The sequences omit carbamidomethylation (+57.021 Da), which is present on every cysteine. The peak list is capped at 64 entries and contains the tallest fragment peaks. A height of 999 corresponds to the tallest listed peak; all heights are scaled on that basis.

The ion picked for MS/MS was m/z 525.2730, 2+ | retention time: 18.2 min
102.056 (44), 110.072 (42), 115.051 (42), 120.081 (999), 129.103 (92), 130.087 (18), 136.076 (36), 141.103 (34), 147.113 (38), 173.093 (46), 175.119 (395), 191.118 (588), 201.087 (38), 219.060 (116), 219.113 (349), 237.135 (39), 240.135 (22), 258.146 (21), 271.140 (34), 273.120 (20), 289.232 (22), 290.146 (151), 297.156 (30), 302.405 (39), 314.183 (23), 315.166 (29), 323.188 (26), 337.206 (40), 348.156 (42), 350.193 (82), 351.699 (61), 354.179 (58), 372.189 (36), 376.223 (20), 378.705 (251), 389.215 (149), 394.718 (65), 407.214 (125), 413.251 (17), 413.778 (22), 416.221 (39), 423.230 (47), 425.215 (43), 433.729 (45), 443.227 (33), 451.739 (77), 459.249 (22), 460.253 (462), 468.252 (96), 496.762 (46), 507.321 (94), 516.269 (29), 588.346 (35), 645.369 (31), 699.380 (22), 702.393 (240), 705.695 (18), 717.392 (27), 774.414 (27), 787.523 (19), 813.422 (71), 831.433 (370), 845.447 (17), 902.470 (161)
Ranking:
1. FAEK(gg)AVDR - very high
Mods: a diglycine remnant of ubiquitin on K4 | Chemical formula: C45H72N14O15 | Precursor mass error: +1.2 ppm | Explained intensity: 72% | Bonds covered: 7 of 7 | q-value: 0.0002 | Protein: Inactive tyrosine-protein kinase PRAG1 (PRAG1, Q86YV5) | Neutral mass: 1048.531 Da | Residues whose order the peaks leave open: none
Peak annotations: 120.08 immonium F, 191.12 a2+, 460.25 y4+, 175.12 y1+, 831.43 y6+, 219.11 b2+, 702.39 y5+, 902.47 y7+, 290.15 y2+, 389.22 y3+, 407.21 y6-H2O++, 451.74 y7++, 813.42 y6-H2O+, 351.70 y5++, 173.09 int(AE-CO), 102.06 immonium E, 348.16 b3+, 416.22 y6++, 201.09 int(AE), 372.19 y3-NH3+, 443.23 y4-NH3+, 516.27 precursor-H2O++, 314.18 int(K(gg)A), 273.12 y2-NH3+, 413.25 int(K(gg)AV)

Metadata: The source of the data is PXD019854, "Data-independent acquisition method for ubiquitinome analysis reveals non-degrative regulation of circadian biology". Source species: Homo sapiens. Sample conditions: strain: U2OS; material: cells; treatment: MG132 (proteasome inhibitor); dose: 10 µM; time: 4 h; medium: DMEM with 10% fetal bovine serum; extract: diGly (K-ε-GG) antibody enrichment; fraction: pool P1. Digestion enzyme: trypsin. Mass spectrometer Q Exactive, fragmentation HCD.